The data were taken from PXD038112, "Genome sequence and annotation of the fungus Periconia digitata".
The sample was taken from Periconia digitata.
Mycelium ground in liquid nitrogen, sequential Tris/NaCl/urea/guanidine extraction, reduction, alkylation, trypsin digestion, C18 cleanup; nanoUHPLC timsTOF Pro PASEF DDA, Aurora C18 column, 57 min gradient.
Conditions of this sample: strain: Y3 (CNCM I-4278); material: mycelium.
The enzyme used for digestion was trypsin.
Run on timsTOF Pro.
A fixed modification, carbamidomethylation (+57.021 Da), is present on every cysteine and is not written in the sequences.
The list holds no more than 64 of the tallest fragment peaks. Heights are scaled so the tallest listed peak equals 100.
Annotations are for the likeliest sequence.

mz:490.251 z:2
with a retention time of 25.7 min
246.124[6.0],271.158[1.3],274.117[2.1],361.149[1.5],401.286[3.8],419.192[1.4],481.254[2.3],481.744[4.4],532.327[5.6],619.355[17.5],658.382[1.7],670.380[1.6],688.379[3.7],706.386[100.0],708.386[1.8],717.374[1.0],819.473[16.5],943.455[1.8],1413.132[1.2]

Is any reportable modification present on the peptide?
Modifications to report: none.

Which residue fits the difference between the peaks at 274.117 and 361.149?
It works out to 87.032, which fits serine (S) (residue mass 87.032).

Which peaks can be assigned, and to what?
y3	401.286
y4	532.327
y5	619.355
y6	706.386
y7	819.473
b2	274.117
b3	361.149
y6-H2O	688.379
a2	246.124
p-H2O^2	481.254
p-NH3^2	481.744
int. LSSM	419.192

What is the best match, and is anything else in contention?
CLSSMLIR
Confidence: confident
Alternatives: -

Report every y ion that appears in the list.
y3, y4, y5, y6 and y7.